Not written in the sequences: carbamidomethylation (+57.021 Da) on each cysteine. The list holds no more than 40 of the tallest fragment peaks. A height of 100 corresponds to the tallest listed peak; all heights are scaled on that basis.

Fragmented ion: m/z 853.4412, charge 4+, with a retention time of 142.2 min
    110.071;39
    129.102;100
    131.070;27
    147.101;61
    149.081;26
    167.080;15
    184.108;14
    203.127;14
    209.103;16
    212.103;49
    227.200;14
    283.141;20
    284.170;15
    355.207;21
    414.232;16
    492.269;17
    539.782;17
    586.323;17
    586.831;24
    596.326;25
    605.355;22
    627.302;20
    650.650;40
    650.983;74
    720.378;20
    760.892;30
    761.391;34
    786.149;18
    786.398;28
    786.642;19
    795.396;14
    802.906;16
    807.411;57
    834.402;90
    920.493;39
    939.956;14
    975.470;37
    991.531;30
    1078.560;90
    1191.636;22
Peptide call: none found
Measured neutral mass: 3409.736 Da

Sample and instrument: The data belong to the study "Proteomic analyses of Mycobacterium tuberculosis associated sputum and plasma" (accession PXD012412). The study covers Mycobacterium tuberculosis and Homo sapiens. The sample: material: blood plasma; extract: FASP tryptic digest. Digestion of the proteins employed trypsin. Instrument: Q Exactive (fragmentation by HCD).